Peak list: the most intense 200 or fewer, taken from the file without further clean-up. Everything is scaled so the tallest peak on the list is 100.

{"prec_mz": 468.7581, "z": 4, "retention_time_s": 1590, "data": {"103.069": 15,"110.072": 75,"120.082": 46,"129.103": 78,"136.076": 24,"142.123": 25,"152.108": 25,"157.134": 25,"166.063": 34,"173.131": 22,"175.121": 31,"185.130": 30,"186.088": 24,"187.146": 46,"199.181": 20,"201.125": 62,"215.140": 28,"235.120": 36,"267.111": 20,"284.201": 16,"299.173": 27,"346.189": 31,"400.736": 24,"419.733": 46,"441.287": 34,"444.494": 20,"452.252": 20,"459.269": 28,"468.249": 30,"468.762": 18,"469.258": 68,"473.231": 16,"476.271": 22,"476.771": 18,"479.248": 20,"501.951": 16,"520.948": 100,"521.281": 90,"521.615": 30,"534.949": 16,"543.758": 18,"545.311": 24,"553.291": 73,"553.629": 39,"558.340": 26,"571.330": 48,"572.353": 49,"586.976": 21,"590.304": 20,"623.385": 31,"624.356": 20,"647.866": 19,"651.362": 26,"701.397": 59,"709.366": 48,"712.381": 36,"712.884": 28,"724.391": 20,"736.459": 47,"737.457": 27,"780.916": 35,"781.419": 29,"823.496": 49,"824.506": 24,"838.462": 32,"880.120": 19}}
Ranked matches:
  LTPHETLELHELLGNR, confident
Molecular formula: C82H134N24O26 | Calculated mass: 1870.9901 Da | Matched intensity: 47% | Bond coverage: 12 of 15 | Observed mass: 1871.003 Da | Residues whose order the peaks leave open: T6-E8, G14-N15
Fragment matches:
| m/z | ion |
|---|---|
| 175.12 | y1 |
| 346.19 | y3 |
| 459.27 | y4 |
| 572.35 | y5 |
| 701.40 | y6 |
| 838.46 | y7 |
| 419.73 | y7 2+ |
| 476.27 | y8 2+ |
| 647.87 | y11 2+ |
| 712.38 | y12 2+ |
| 780.92 | y13 2+ |
| 520.95 | y13 3+ |
| 553.29 | y14 3+ |
| 586.98 | y15 3+ |
| 215.14 | b2 |
| 187.15 | a2 |
| 284.20 | a3 |
| 235.12 | internal-PH |
| 267.11 | internal-HE |
| 110.07 | immonium H |
| 476.77 | y8 2+ isotope |
| 521.28 | y13 3+ isotope |
| 521.62 | y13 3+ 2nd isotope |
| 553.63 | y14 3+ isotope |
| 712.88 | y12 2+ isotope |
| 781.42 | y13 2+ isotope |

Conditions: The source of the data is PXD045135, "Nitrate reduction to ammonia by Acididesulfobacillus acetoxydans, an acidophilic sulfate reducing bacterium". The material is from Acididesulfobacillus acetoxydans. Sample details: strain: DSM 29876; material: cells; medium: anoxic basal medium with glycerol and yeast extract; time: mid-exponential phase; treatment: nitrate as electron acceptor (20 mM nitrate). Proteins were subjected to digestion with trypsin. Note that the data were acquired on Orbitrap Exploris 480 with HCD fragmentation.